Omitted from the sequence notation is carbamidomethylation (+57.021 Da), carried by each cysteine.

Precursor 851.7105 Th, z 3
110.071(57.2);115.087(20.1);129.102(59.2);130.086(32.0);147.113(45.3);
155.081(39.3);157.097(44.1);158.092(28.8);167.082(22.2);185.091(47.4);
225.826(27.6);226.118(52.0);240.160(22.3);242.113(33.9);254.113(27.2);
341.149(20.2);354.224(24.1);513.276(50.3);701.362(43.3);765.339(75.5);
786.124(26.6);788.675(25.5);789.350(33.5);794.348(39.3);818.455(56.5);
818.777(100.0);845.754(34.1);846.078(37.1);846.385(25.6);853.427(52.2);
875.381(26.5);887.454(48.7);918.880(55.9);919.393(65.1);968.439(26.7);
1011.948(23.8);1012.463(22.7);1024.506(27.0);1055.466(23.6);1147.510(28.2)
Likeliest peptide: ATSPSSSVSGDFDD(-h2o)GHHSVSTPGPSR (0.20); ATSPSSSVSGDFD(-h2o)DGHHSVSTPGPSR (0.20); none of these (0.60)
Explained peaks under the best match: [(110.071, "Imm-H"), (155.081, "b2-H2O"), (158.092, "y1-NH3"), (242.113, "b3-H2O"), (513.276, "y5"), (701.362, "y7"), (765.339, "y23^3+"), (789.350, "y15^2+"), (794.348, "y24^3+"), (875.381, "y17^2+"), (887.454, "y9"), (968.439, "y19^2+"), (1011.948, "y20^2+"), (1024.506, "y10"), (1055.466, "y21^2+"), (1147.510, "y23^2+")]

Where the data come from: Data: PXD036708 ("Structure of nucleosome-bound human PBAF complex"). Source species: Homo sapiens. PBAF (expressed in Expi293F cells) mixed 1:1 with acetylated nucleosome plus ADP-BeF3, cross-linked with DSS, acetone precipitated, reduced, alkylated, trypsin digested, C18 desalted; EASY-nLC, Q Exactive DDA, pLink2 analysis. The sample: strain: Expi293F; material: purified recombinant PBAF complex bound to acetylated nucleosome; treatment: DSS cross-linking with ADP-BeF3. The protease here was trypsin. How were the spectra acquired? On Q Exactive, using HCD.